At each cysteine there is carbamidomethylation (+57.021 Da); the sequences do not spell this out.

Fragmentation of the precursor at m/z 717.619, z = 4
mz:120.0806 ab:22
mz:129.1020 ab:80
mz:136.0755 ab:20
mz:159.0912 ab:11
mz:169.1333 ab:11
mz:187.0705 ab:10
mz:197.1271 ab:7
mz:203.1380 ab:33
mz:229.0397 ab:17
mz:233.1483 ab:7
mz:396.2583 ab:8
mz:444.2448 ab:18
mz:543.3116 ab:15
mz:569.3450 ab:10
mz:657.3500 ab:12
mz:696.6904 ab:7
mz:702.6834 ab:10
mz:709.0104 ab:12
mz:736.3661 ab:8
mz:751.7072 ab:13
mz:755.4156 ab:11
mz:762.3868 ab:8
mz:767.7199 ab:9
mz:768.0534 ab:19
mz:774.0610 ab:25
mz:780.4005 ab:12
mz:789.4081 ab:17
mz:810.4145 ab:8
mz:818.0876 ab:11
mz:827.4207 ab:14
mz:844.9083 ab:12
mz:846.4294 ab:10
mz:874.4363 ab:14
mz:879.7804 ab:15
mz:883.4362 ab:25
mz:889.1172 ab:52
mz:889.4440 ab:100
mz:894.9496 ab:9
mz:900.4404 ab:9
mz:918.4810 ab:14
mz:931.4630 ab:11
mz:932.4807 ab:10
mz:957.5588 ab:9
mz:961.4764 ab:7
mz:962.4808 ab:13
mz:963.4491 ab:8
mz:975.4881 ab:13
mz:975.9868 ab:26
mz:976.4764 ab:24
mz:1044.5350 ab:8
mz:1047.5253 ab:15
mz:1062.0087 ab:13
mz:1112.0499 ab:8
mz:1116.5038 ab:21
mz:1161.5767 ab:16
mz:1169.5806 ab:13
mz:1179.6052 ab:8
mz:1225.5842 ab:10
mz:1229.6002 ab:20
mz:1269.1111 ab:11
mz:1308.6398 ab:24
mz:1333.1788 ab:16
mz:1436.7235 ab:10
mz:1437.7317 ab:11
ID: KSLDVNQDSELKFNEYWRLIGELA [fairly confident, 90%]
Modifications: none
Formula: C129H199N33O41
Calculated mass: 2866.4501 Da
Intensity explained: 42%
Bonds covered: 11 of 23
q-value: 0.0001
Protein's organism: Homo sapiens
Marked peaks: 120.0806 -> imm F, 136.0755 -> imm Y, 159.0912 -> imm W, 203.1380 -> y2, 444.2448 -> b4, 543.3116 -> b5, 657.3500 -> b6, 751.7072 -> b18+++, 789.4081 -> b19+++, 874.4363 -> b15++, 889.1172 -> b22+++, 889.4440 -> b22+++ isotope, 900.4404 -> b8, 932.4807 -> y15-NH3++, 957.5588 -> y8, 975.9868 -> y16-NH3++, 1116.5038 -> b10, 1229.6002 -> b11, 1333.1788 -> b22++

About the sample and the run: Source organism: Homo sapiens. Digestion enzyme: Lys-N. The fragmentation method was HCD, and the measurements were made on Orbitrap Eclipse.